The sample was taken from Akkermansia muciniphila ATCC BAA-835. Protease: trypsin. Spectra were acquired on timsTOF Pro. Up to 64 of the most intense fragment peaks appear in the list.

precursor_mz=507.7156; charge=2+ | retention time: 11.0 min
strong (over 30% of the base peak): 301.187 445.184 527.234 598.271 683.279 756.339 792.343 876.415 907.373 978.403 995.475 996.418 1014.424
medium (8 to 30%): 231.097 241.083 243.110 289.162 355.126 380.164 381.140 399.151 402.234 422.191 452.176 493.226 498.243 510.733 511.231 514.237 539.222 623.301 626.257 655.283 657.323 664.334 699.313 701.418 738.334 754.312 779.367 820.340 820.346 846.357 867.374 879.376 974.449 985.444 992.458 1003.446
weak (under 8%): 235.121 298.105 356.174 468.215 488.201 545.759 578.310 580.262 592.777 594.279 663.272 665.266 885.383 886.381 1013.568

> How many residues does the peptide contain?
The peptide has 9 residues.

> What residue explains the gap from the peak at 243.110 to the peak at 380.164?
It works out to 137.054, which fits histidine (H) (residue mass 137.059).

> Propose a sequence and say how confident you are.
1) EEGTAFHHS	0.99

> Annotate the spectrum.
a2 (231.10); b2-H2O (241.08); y2 (243.11); b3-H2O (298.11); int. AFH (356.17); y3 (380.16); b4-H2O (399.15); int. FHH (422.19); b5 (488.20); int. AFHH (493.23); y4 (527.23); y5-H2O (580.26); y5 (598.27); y6 (699.31); y7-H2O (738.33); b7-H2O (754.31); y7 (756.34); y8-H2O (867.37); y8 (885.38); parent (1014.42)

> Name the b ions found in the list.
b5.

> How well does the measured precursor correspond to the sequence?
Error -3.6 ppm vs. calculated m/z 507.7174.

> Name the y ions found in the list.
y2, y3, y4, y5, y6, y7 and y8.

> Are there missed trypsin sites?
Zero.